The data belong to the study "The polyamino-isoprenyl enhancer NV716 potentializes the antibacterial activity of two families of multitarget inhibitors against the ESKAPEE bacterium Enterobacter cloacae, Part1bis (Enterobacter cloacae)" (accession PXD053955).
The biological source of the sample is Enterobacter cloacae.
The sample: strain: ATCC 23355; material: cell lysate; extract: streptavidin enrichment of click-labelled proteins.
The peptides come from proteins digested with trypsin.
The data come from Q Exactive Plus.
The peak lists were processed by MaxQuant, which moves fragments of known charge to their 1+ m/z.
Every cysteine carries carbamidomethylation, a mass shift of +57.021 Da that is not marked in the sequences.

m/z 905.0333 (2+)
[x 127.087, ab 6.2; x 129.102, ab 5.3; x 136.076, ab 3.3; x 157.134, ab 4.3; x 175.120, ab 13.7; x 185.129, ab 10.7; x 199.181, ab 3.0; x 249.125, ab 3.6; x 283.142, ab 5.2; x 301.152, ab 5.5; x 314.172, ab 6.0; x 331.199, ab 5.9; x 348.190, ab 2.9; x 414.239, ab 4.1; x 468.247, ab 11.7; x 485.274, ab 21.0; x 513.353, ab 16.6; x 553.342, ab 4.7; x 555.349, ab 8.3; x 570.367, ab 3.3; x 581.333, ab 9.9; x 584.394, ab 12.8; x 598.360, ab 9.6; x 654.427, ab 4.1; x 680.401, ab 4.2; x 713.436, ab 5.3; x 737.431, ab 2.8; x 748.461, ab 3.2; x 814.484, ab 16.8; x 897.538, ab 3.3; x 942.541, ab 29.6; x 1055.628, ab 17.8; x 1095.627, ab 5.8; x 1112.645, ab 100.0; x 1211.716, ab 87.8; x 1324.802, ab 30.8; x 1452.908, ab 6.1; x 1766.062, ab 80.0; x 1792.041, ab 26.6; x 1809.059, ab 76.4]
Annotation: no ion series assigned
Suggested sequence: no reliable match
Measured neutral mass: 1808.052 Da